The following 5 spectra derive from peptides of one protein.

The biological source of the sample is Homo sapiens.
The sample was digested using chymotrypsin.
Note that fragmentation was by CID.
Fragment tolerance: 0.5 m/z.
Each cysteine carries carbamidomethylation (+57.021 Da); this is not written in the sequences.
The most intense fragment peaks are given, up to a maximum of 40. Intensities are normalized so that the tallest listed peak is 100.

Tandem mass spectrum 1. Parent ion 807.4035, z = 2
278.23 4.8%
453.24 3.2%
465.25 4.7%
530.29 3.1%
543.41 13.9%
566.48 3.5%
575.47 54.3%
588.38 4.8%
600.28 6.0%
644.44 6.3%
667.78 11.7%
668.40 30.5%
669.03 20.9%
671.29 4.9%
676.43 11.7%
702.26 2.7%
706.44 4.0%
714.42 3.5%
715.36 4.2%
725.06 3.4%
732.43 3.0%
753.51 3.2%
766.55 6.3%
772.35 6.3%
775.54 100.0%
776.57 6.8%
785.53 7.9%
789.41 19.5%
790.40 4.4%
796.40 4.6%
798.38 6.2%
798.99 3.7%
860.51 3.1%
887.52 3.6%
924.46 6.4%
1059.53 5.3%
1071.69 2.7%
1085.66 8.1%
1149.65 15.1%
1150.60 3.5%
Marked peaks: 796.40 y6+ | 924.46 y7+ +K | 1149.65 y9+ +PK | 575.47 y9++ | 706.44 y11++ +FD | 465.25 b4+ | 676.43 b11++ | 798.38 precursor-H2O++ | 1150.60 y9+ M+1
Candidate: TTFDPKKTRM(ox)EPF, confident, 98%

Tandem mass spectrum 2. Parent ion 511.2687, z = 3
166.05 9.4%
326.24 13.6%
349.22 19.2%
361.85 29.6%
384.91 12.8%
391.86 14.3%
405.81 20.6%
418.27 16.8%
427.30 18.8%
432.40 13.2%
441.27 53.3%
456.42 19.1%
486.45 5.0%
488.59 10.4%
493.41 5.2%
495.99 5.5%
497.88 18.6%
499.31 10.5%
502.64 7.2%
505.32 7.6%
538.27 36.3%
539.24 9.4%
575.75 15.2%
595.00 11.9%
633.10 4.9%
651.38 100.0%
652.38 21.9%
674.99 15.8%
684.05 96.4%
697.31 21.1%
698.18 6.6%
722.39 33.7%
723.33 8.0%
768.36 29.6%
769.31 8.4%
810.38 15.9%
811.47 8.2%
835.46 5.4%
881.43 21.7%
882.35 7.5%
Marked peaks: 166.05 y1+ +F | 538.27 y4+ +RDT | 651.38 y5+ +I | 326.24 y5++ | 722.39 y6+ +A | 361.85 y6++ | 835.46 y7+ +L | 418.27 y7++ | 697.31 b6+ | 349.22 b6++ | 810.38 b7+ +L | 405.81 b7++ | 881.43 b8+ +A | 441.27 b8++ | 497.88 b9++ +I | 575.75 b10++ +R | 684.05 b12++ +DT | 456.42 b12+++ | 432.40 b8-H2O++ | 674.99 b12-H2O++ | 505.32 precursor-H2O+++ | 539.24 y4+ M+1 | 652.38 y5+ M+1 | 698.18 b6+ M+1 | 723.33 y6+ M+1 | 811.47 b7+ M+1 | 882.35 b8+ M+1
Candidate: IFHSPDLAIRDTF, confident, 99%

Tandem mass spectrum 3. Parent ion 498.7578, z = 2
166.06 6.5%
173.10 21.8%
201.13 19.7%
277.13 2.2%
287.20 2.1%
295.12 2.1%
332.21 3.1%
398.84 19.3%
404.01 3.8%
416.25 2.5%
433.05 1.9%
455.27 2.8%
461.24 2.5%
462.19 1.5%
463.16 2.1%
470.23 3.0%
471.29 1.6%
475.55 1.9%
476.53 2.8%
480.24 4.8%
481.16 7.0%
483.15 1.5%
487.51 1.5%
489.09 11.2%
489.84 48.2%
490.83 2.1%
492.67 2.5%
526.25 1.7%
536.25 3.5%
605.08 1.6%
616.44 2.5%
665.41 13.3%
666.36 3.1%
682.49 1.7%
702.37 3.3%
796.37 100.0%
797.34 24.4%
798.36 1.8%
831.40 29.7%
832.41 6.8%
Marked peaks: 166.06 y1+ +F | 295.12 y2+ +E | 536.25 y4+ +KL | 665.41 y5+ +E | 796.37 y6+ +M | 398.84 y6++ | 455.27 y7++ +I | 201.13 b2+ +SI | 332.21 b3+ +M | 461.24 b4+ +E | 702.37 b6+ +KL | 831.40 b7+ +E | 416.25 b7++ | 277.13 y2-H2O+ | 173.10 a2+ | 489.84 precursor-H2O++ | 666.36 y5+ M+1 | 797.34 y6+ M+1 | 832.41 b7+ M+1
Candidate: SIMEKLEF, confident, 99%

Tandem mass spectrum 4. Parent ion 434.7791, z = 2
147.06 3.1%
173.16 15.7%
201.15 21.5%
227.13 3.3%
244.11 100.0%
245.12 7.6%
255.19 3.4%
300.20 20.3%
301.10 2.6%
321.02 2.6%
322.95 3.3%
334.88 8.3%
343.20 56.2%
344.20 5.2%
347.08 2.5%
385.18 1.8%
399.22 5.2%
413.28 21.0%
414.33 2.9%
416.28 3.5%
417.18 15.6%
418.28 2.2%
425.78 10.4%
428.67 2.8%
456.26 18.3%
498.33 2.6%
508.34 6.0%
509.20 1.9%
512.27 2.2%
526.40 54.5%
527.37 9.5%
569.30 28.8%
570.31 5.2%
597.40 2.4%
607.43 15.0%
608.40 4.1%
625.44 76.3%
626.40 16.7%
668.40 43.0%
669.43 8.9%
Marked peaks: 147.06 y1+ +Q | 244.11 y2+ +P | 343.20 y3+ +V | 456.26 y4+ +L | 569.30 y5+ +I | 668.40 y6+ +V | 201.15 b2+ +SL | 300.20 b3+ +V | 413.28 b4+ +I | 526.40 b5+ +L | 625.44 b6+ +V | 227.13 y2-NH3+ | 508.34 b5-H2O+ | 607.43 b6-H2O+ | 173.16 a2+ | 498.33 a5+ | 597.40 a6+ | 425.78 precursor-H2O++ | 414.33 b4+ M+1 | 509.20 b5-H2O+ M+1 | 527.37 b5+ M+1 | 570.31 y5+ M+1 | 608.40 b6-H2O+ M+1 | 626.40 b6+ M+1 | 669.43 y6+ M+1
Candidate: SLVILVPQ, confident, 99%

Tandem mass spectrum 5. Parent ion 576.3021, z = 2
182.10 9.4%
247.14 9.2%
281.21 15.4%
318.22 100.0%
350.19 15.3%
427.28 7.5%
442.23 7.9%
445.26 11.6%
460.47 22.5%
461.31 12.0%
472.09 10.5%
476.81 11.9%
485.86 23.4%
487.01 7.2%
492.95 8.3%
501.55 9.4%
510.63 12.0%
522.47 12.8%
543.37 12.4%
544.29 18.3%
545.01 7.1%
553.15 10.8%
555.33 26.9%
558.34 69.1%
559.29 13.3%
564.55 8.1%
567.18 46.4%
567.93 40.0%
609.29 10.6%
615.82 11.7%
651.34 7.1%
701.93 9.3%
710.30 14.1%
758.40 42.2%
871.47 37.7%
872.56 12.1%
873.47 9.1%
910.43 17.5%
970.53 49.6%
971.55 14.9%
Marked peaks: 609.29 y5+ | 710.30 y6+ +T | 910.43 y8+ +VT | 442.23 b4+ | 543.37 b5+ +T | 758.40 b7+ +SQ | 567.18 precursor-H2O++
Candidate: IKVTTSQDM(ox)L, confident, 99%

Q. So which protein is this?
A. Plasma protease C1 inhibitor (SERPING1, P05155).

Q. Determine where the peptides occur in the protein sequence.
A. IFHSPDLAIRDTF (224-236), TTFDPKKTRMEPF (301-313), SLVILVPQ (354-361), IKVTTSQDML (401-410), SIMEKLEF (411-418).

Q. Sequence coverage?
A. A total of 52 of 500 residues (10%).